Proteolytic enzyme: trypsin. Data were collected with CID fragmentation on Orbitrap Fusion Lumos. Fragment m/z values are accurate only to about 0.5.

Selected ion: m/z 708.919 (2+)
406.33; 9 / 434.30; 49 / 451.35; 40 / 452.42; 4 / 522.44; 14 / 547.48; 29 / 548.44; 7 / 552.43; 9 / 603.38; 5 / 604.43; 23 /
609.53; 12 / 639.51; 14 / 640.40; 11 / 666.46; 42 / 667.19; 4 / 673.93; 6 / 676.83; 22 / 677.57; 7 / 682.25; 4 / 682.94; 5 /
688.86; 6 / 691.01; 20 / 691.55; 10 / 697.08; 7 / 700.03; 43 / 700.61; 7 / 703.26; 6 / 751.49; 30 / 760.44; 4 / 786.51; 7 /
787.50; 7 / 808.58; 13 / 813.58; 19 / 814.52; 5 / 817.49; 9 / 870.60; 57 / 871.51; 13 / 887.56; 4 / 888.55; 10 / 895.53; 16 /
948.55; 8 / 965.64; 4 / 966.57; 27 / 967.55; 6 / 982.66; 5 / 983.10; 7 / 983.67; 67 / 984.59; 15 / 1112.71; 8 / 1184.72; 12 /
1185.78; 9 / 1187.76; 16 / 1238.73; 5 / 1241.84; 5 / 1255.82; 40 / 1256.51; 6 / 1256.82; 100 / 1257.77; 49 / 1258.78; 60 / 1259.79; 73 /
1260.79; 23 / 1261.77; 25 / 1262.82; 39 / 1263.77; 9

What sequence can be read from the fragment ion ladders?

The uncharged mass of the precursor at m/z 708.919 (2+) is 1415.823 Da.

y series read C-terminus first; origin at water plus a proton (19.018):
y1 451.35: +432.33 = K(+304.21)
y2 522.44: +71.09 = A
y3 609.53: +87.09 = S
y4 666.46: +56.93 = G
y5 813.58: +147.12 = F
y6 870.60: +57.02 = G
y7 983.67: +113.07 = L/I
MH+ minus the last y ion: 433.16 = E with the terminal +304.21

b series | from N-terminus | start H+ (1.007):
b1 434.30: +433.29 = E with the terminal +304.21
b2 547.48: +113.18 = L/I
b3 604.43: +56.95 = G
b4 751.49: +147.06 = F
b5 808.58: +57.09 = G
b6 895.53: +86.95 = S
b7 966.57: +71.04 = A
Taking water and the last b ion from MH+ leaves 432.25 = K(+304.21)

Answer: the peptide is (tmtpro)-ELGFGSAK(tmtpro), with calculated mass 1415.827 Da. The steps do not tell L from I, so the letters chosen there are not shown by the ladders.

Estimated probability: 99%
Fragment assignments:
- 406.33: a1
- 434.30: b1
- 451.35: y1
- 452.42: y1 isotope
- 522.44: y2
- 547.48: b2
- 548.44: b2 isotope
- 604.43: b3
- 609.53: y3
- 666.46: y4
- 700.03: precursor-18^2
- 751.49: b4
- 808.58: b5
- 813.58: y5
- 814.52: y5 isotope
- 870.60: y6
- 871.51: y6 isotope
- 895.53: b6
- 948.55: b7-18
- 965.64: y7-18
- 966.57: b7
- 967.55: b7 isotope
- 983.67: y7
- 984.59: y7 isotope